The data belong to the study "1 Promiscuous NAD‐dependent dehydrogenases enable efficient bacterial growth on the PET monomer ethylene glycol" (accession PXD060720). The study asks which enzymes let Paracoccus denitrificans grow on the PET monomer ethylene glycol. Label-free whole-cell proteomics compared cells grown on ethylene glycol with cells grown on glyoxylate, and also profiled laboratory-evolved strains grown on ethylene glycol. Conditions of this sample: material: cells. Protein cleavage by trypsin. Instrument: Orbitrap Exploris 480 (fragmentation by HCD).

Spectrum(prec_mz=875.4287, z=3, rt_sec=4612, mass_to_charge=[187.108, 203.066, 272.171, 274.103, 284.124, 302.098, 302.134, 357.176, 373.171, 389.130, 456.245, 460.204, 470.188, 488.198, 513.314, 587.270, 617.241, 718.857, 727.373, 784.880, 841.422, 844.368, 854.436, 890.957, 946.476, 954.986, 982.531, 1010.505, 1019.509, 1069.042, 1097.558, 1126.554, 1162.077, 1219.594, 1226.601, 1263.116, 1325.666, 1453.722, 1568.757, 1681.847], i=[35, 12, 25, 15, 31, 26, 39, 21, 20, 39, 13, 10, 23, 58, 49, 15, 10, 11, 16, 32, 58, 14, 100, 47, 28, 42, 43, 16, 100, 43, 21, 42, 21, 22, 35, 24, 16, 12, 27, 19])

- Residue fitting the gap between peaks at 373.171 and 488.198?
  The match is aspartate (D): gap 115.027, residue mass 115.027.

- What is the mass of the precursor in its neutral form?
  2623.264 Da, from (m/z − 1.00728) × 3.

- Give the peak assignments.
  - y2 +PR, 272.17
- y4 +LQ, 513.31
- y7 +PED, 854.44
- y8 +K, 982.53
- y9 +D, 1097.56
- y10 +E, 1226.60
- y11 +V, 1325.67
- y12 +Q, 1453.72
- y12++, 727.37
- y13 +D, 1568.76
- y13++, 784.88
- y14 +I, 1681.85
- y14++, 841.42
- y15++ +V, 890.96
- y16++ +Q, 954.99
- y17++ +E, 1019.51
- y18++ +V, 1069.04
- y19++ +D, 1126.55
- y20++ +A, 1162.08
- y21++ +D, 1219.59
- b2 +VS, 187.11
- b3 +D, 302.13
- b4 +A, 373.17
- b5 +D, 488.20
- b6 +V, 587.27
- b8 +EQ, 844.37
- y12-NH3++, 718.86
- y16-NH3++, 946.48
- y17-H2O++, 1010.51
- b3-H2O, 284.12
- b5-H2O, 470.19
- a5, 460.20
- int SD, 203.07
- int SDA, 274.10
- int DAD, 302.10
- int VEQ, 357.18
- int SDAD, 389.13
- int VEQV, 456.25

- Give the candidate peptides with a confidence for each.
  1. VSDADVEQVIDQVEDKPEDLQPR | 0.99

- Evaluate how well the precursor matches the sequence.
  m/z (calc) = 875.4277; error = +1.1 ppm.

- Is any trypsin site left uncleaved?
  No missed sites.